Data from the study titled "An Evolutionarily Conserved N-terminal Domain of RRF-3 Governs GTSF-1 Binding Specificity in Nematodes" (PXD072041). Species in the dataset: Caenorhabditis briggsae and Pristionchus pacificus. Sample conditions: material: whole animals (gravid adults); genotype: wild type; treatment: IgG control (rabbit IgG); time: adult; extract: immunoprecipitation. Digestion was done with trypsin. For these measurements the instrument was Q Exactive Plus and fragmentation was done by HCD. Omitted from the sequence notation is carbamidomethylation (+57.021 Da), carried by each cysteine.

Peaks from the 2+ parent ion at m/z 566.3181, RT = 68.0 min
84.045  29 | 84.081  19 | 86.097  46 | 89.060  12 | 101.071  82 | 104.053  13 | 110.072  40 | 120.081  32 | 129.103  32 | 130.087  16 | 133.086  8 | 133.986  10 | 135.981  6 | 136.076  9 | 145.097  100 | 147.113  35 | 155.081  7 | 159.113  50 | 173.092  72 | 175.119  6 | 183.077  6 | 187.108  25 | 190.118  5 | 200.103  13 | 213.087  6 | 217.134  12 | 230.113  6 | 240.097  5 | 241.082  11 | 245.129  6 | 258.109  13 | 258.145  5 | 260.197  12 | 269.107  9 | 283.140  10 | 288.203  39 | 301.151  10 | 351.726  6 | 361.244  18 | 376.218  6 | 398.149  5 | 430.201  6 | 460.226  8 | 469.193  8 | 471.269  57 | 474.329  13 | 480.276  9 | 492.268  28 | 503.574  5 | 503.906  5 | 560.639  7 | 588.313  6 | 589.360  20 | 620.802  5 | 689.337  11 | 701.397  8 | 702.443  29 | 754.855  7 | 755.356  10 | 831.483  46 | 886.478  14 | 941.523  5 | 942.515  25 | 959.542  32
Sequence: TAQELDLTLK
Probability correct: 0.99
Modifications: none; Monoisotopic mass: 1130.6183 Da; Mass error: +3.0 ppm; Source protein: Myo-2 (WBGene00116910, A0A2A6D0B2); Location: 1738-1747; Order not shown by the fragments: T1-A2
Ions assigned: a2 145.097; Q immonium 101.071; b2 173.092; y8-18^2 471.269; y7 831.483; L/I immonium 86.097; y1 147.113; y1-18 129.103; y8 959.542; E-18 immonium 84.045; y6 702.443; y8-17 942.515; y5 589.360; K-17 immonium 84.081; y3 361.244; y1-17 130.087; int QE 258.109; y4 474.329; int AQ 200.103; y2 260.197; b3-18 283.140; b3 301.151; y8^2 480.276; b2-18 155.081; int QE-28 230.113; y6^2 351.726; int QE-18 240.097; y8-18 941.523